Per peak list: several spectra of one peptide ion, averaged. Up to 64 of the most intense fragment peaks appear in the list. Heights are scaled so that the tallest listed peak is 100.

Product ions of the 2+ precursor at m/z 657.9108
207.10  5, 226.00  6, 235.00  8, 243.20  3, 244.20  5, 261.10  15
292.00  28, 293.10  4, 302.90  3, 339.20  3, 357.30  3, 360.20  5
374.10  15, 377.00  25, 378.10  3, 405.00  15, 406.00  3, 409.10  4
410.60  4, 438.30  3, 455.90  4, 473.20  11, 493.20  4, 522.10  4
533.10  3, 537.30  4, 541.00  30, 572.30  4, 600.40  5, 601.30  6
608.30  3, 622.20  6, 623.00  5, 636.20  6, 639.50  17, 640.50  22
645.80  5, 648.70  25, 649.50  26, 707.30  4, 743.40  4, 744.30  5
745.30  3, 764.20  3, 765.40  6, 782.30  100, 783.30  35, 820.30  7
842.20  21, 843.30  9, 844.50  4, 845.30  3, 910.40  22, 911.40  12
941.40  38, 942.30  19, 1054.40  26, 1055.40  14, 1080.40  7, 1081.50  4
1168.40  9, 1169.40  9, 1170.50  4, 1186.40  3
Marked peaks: y7 (782.30), b9 (941.40), y7 M+1 (783.30), y10²⁺ (541.00), b3 (292.00), b10 (1054.40), a4 (377.00), parent-H2O²⁺ (648.70), y8 (910.40), b8 (842.20), b9 M+1 (942.30), b4 (405.00), y2 (261.10), y3 (374.10), b10 M+1 (1055.40), y8 M+1 (911.40), y4 (473.20), b11 (1168.40), b8 M+1 (843.30), b2 (235.00), y10 (1080.40), y11²⁺ (622.20), y7-NH3 (765.40), y10 M+1 (1081.50), b7 (743.40), y5 (572.30), b5 (533.10), b4 M+1 (406.00)
Plausible peptides:
1) AYGLKPIVVINK (0.99)
Modifications: none
Elemental formula: C63H107N15O15
Calculated mass: 1313.8071 Da
Matched intensity: 71%
Organism: Escherichia coli

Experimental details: Species: Escherichia coli. Fragmentation by CID. Fragment masses are of low resolution, good to about 0.5 m/z.